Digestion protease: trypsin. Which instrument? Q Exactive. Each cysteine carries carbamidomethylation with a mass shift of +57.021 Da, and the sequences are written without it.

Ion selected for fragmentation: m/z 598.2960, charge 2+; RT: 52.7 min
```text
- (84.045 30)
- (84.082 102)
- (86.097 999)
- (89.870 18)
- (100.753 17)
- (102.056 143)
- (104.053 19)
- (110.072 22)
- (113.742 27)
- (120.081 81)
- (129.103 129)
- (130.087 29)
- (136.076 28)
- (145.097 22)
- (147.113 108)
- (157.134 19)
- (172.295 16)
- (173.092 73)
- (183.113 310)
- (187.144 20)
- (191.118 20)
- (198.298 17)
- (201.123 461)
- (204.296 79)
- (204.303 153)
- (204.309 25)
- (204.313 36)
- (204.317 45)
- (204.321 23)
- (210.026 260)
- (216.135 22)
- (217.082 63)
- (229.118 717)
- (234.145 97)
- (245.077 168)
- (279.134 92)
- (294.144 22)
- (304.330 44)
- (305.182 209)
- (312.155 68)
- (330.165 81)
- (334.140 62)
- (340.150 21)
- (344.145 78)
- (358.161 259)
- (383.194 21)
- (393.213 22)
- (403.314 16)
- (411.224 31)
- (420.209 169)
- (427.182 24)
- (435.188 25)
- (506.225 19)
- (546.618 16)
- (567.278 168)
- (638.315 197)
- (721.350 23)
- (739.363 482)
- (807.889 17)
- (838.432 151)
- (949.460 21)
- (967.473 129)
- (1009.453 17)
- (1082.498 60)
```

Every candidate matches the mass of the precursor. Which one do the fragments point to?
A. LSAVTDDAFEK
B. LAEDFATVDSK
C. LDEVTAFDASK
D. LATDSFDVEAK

C. Count of matched b and y ions: 3 for A, 4 for B, 12 for C and 3 for D.

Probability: 99%
Labelled peaks: 86.097 -> imm(L/I); 229.118 -> b2; 739.363 -> y7; 201.123 -> a2; 358.161 -> b3; 305.182 -> y3; 638.315 -> y6; 420.209 -> y4; 245.077 -> int. DE; 567.278 -> y5; 838.432 -> y8; 102.056 -> imm(E); 967.473 -> y9; 129.103 -> y1-H2O; 147.113 -> y1; 84.082 -> imm(K-NH3); 234.145 -> y2; 120.081 -> imm(F); 330.165 -> a3; 344.145 -> int. DEV; 173.092 -> int. TA; 217.082 -> int. DE-CO; 334.140 -> int. AFD; 1082.498 -> y10; 84.045 -> imm(E-H2O); 130.087 -> y1-NH3; 435.188 -> int. TAFD; 721.350 -> y7-H2O; 145.097 -> int. TA-CO; 216.135 -> y2-H2O; 340.150 -> b3-H2O; 949.460 -> y9-H2O